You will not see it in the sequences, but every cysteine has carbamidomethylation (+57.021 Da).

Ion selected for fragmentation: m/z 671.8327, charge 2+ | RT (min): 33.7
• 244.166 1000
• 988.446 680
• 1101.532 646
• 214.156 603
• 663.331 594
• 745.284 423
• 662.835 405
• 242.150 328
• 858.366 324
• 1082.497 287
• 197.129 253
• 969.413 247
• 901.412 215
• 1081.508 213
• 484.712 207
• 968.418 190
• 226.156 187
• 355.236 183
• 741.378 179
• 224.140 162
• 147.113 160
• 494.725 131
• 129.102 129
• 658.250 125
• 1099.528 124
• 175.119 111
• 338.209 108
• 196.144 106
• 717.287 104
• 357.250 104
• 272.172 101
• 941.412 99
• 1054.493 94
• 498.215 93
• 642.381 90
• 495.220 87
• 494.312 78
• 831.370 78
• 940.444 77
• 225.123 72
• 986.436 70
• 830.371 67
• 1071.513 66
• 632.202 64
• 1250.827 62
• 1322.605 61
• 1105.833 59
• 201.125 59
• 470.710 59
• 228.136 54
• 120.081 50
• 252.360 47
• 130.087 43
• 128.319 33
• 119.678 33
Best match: QLLSCSCHLPK (confidence 99%)
Molecular formula: C56H95N17O17S2 | Calculated monoisotopic mass: 1341.6533 Da | Error: -1.8 ppm | Intensity explained: 75% | Bonds covered: 8 of 10 | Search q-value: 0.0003
Fragment assignments: 129.102 -> y1-H2O, 130.087 -> y1-NH3, 147.113 -> y1, 201.125 -> LS internal, 214.156 -> a2, 224.140 -> b2-H2O, 225.123 -> b2-NH3, 226.156 -> y2-H2O, 242.150 -> b2, 244.166 -> y2, 338.209 -> b3-NH3, 355.236 -> b3, 357.250 -> y3, 484.712 -> b8-H2O++, 494.312 -> y4, 494.725 -> y8++, 498.215 -> SCHL internal, 662.835 -> precursor-H2O++, 663.331 -> precursor-NH3++, 741.378 -> y6, 831.370 -> b7-H2O, 901.412 -> y7, 968.418 -> b8-H2O, 969.413 -> b8-NH3, 986.436 -> b8, 988.446 -> y8, 1071.513 -> a9, 1081.508 -> b9-H2O, 1082.497 -> b9-NH3, 1099.528 -> b9, 1101.532 -> y9

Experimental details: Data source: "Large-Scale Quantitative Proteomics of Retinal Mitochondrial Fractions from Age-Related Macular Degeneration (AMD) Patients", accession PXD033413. organism=Homo sapiens. Proteins were subjected to digestion with trypsin. For these measurements the instrument was Orbitrap Fusion Lumos.